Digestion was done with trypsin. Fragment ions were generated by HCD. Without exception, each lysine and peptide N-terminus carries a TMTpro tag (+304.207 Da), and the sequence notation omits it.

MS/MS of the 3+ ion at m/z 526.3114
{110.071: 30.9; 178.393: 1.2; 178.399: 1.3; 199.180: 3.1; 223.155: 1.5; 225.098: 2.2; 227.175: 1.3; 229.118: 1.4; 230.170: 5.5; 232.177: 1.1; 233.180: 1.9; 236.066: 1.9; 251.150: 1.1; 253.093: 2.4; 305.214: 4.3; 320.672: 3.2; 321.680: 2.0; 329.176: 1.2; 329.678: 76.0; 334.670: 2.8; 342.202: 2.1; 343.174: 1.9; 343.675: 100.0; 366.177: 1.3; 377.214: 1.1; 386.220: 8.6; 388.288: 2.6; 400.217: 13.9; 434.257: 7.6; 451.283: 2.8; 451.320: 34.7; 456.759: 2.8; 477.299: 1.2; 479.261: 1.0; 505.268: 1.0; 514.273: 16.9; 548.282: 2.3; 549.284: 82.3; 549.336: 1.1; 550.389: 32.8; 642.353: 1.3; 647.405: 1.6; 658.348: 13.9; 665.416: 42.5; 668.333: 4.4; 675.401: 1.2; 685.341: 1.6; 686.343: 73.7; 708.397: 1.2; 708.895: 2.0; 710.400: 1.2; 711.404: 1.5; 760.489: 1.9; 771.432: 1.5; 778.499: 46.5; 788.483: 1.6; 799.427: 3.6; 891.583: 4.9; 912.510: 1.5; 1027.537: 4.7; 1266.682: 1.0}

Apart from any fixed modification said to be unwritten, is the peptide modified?
No reportable modification.

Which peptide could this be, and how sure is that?
EDHILDVK
How sure: very high
Runners-up: none close

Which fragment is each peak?
110.071: immonium H, 199.180: int(IL-CO), 223.155: int(HI-CO), 225.098: int(DH-CO), 227.175: int(IL), 229.118: int(LD), 251.150: int(HI), 253.093: int(DH), 305.214: intact tag, 334.670: b3-H2O++, 342.202: int(ILD), 343.675: b3++, 366.177: int(DHI), 400.217: b4++, 434.257: b1+, 451.320: y1+, 456.759: b5++, 479.261: int(DHIL), 505.268: b6-H2O++, 514.273: b6++, 549.284: b2+, 550.389: y2+, 647.405: y3-H2O+, 658.348: a3+, 665.416: y3+, 668.333: b3-H2O+, 686.343: b3+, 760.489: y4-H2O+, 771.432: a4+, 778.499: y4+, 799.427: b4+, 891.583: y5+, 912.510: b5+, 1027.537: b6+